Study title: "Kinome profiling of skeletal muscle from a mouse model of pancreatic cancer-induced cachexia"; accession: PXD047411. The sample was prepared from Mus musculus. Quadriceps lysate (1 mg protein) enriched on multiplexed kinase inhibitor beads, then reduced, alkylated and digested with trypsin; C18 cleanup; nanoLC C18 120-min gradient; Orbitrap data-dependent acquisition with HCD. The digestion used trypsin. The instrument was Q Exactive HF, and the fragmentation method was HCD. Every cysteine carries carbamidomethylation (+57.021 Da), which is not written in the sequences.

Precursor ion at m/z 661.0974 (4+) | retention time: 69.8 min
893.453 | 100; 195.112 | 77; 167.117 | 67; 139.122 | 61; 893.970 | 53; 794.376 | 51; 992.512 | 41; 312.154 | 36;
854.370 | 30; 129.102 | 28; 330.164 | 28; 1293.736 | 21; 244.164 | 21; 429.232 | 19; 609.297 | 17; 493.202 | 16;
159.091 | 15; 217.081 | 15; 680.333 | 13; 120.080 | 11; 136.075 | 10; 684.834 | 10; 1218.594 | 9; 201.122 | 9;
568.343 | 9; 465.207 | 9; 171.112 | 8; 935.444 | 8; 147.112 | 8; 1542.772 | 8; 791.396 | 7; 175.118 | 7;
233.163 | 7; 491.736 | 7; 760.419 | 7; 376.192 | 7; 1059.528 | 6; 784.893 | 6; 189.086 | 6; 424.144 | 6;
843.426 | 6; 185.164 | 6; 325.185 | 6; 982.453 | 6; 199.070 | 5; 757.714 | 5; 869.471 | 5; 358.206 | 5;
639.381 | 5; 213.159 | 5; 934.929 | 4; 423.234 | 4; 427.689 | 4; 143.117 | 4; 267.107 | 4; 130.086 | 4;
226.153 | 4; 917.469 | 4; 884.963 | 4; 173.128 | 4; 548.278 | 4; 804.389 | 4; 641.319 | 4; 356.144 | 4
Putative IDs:
1. LGVTSVSKDSVSLSWLKPEHDGGSR: 90%
Modified residues: none; Protein match: Titin (Ttn, A2ASS6); Taxon: Mus musculus; Order not shown by the fragments: S5-V11, S12-L13, P18-D21, G22-S24
Annotation:
ion	m/z
y1+	175.118
y4+	376.192
y8+	854.370
y8++	427.689
y9++	491.736
y10++	548.278
y11++	641.319
y12++	684.834
y14++	784.893
y21+++	757.714
y22+++	791.396
y24+++	843.426
b2+	171.112
b9-H2O+	869.471
a2+	143.117
immonium W	159.091
Another precursor seems to contribute: DTIVVNAGETFR, 2+, precursor 661.34. Ions: b2+ 217.081, b3+ 330.164, y3+ 423.234, b4+ 429.232, y5+ 609.297, y6+ 680.333, y7+ 794.376, y9+ 992.512